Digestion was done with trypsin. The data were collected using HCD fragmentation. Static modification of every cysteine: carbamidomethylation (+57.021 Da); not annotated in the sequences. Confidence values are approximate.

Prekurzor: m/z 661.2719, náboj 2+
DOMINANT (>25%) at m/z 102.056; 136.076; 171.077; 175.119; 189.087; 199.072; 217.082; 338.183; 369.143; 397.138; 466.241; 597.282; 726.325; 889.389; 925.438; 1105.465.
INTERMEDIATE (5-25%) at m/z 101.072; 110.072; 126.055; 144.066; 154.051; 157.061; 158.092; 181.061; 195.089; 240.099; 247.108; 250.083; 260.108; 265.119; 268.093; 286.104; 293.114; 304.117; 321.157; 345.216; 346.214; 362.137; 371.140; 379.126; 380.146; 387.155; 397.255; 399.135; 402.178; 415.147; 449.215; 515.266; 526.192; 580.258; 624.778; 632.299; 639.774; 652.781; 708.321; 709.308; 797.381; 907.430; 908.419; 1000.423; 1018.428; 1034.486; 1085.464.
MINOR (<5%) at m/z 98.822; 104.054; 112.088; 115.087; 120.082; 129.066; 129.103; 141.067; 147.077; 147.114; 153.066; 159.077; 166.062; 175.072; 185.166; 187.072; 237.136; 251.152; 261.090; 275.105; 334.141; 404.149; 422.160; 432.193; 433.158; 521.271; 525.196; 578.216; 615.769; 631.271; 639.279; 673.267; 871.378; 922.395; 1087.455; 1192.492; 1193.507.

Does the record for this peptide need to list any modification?
Negative.

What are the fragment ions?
[(889.389, "y6"), (726.325, "y5"), (597.282, "y4"), (199.072, "b2-H2O"), (102.056, "a1"), (217.082, "b2"), (136.076, "Imm-Y"), (175.119, "y1"), (189.087, "a2"), (1105.465, "y8"), (338.183, "y2"), (466.241, "y3"), (293.114, "int(EY)"), (286.104, "b3-H2O"), (1018.428, "y7"), (415.147, "b4-H2O"), (1000.423, "y7-H2O"), (265.119, "int(EY-CO)"), (101.072, "Imm-Q"), (708.321, "y5-H2O"), (158.092, "y1-NH3"), (380.146, "int(SEY)"), (449.215, "y3-NH3"), (321.157, "y2-NH3"), (157.061, "int(SS-H2O)"), (260.108, "int(MQ)"), (362.137, "int(SEY-H2O)"), (304.117, "b3"), (580.258, "y4-NH3"), (175.072, "int(SS)"), (404.149, "int(EYE-H2O)"), (275.105, "int(EY-H2O)"), (104.054, "Imm-M"), (112.088, "Imm-R-NH3"), (422.160, "int(EYE)"), (1087.455, "y8-H2O"), (147.077, "int(SS-CO)"), (871.378, "y6-H2O"), (1192.492, "y9"), (261.090, "int(EM)"), (578.216, "b5-H2O"), (433.158, "b4")]

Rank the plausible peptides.
ESSEYEMQYR
How sure: almost certain
Other possibilities: nothing close

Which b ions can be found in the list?
b2, b3 and b4.

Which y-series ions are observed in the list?
y1, y2, y3, y4, y5, y6, y7, y8 and y9.